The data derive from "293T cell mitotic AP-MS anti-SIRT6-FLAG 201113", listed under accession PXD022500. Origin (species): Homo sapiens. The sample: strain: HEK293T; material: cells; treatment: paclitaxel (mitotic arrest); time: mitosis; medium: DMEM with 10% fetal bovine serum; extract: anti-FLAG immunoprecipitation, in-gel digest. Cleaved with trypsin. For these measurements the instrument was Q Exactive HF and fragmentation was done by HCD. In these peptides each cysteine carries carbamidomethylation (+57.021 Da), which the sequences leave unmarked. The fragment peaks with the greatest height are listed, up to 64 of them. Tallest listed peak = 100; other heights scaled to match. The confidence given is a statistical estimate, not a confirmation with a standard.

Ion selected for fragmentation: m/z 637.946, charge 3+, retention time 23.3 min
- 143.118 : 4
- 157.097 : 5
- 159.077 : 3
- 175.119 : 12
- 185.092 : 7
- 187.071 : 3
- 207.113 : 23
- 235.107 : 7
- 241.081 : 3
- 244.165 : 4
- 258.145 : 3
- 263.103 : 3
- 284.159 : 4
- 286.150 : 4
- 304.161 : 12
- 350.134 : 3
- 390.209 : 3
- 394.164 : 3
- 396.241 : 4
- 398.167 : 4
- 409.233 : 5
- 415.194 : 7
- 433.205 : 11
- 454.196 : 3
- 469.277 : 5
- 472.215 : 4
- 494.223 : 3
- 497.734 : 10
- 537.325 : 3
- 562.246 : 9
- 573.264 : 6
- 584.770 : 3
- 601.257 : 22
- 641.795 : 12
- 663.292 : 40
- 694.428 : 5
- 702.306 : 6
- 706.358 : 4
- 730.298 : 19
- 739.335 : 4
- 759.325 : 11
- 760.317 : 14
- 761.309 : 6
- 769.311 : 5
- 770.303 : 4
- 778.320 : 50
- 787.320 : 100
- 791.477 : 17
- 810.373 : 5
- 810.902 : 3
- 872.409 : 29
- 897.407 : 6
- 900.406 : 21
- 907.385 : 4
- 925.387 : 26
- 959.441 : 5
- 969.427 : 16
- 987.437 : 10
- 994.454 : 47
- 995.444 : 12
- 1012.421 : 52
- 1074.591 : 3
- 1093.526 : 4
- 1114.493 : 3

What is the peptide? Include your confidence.
- REEGEEGISFDTEEER (very strong)

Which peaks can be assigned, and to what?
* 159.077 = EG-CO internal
* 175.119 = y1+
* 187.071 = EG internal
* 207.113 = SF-CO internal
* 235.107 = SF internal
* 258.145 = GIS internal
* 263.103 = FD internal
* 286.150 = b2+
* 304.161 = y2+
* 350.134 = SFD internal
* 394.164 = b7++
* 398.167 = b3-NH3+
* 415.194 = b3+
* 433.205 = y3+
* 472.215 = b4+
* 494.223 = b9++
* 562.246 = y4+
* 573.264 = a5+
* 601.257 = b5+
* 663.292 = y5+
* 702.306 = a6+
* 730.298 = b6+
* 759.325 = a7+
* 760.317 = y6-H2O+
* 769.311 = b7-H2O+
* 778.320 = y6+
* 787.320 = b7+
* 872.409 = a8+
* 900.406 = b8+
* 907.385 = y7-H2O+
* 925.387 = y7+
* 959.441 = a9+
* 969.427 = b9-H2O+
* 987.437 = b9+
* 1012.421 = y8+